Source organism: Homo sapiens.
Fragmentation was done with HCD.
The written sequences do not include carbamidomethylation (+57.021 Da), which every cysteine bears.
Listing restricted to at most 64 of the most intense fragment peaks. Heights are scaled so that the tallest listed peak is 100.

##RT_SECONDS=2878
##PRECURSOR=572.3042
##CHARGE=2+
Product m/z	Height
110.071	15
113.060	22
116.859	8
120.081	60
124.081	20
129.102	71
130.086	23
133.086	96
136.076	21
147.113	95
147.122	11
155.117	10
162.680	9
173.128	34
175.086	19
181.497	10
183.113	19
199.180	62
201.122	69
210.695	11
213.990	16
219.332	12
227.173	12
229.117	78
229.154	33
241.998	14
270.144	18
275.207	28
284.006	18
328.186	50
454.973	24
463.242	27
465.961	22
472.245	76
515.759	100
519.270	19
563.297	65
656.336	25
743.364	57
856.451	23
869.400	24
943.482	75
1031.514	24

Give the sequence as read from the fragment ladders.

The neutral mass calculated from the precursor m/z 572.3042 and charge 2+ is 1142.594 Da.

y ladder, read from the C-terminal end, beginning with water plus a proton (19.018):
y1 147.113: +128.095 = K
y2 275.207: +128.094 = K
y4 519.270: +244.063 = a gap that may be D + E (this step gives no order)
y5 656.336: +137.066 = H
y6 743.364: +87.028 = S
y7 856.451: +113.087 = L/I
y8 943.482: +87.031 = S
Spacing between the final y ion and MH+: 200.12 = a gap that may be L/I + S, or T + V (this step gives no order)

Here is the b series, read from the N-terminus and starting from a proton (1.007):
b2 201.122: +200.115 = a gap that may be L/I + S, or T + V (this step gives no order)
b ion 869.400: +668.278 = a gap, not read here
The gap from the last b ion to the whole peptide (MH+, less water) is 256.19, which corresponds to perhaps K + K

Sequence with mass gaps: <200.115>SLSH<244.063>KK. L stands for leucine or isoleucine, which have the same mass.

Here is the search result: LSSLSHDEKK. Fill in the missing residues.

Gap 200.115 -> LS (200.116)
Gap 244.063 -> DE (244.070)
Whole peptide: calculated 1142.593 Da, measured 1142.594.

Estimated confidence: confident
Ion assignments: Imm-H 110.071 | y1-18 129.102 | y1-17 130.086 | y1 147.113 | a2 173.128 | b2-18 183.113 | b2 201.122 | b3-18 270.144 | y2 275.207 | y8-18^2 463.242 | y8^2 472.245 | y9^2 515.759 | y4 519.270 | parent-18^2 563.297 | y5 656.336 | y6 743.364 | y7 856.451 | b8 869.400 | y8 943.482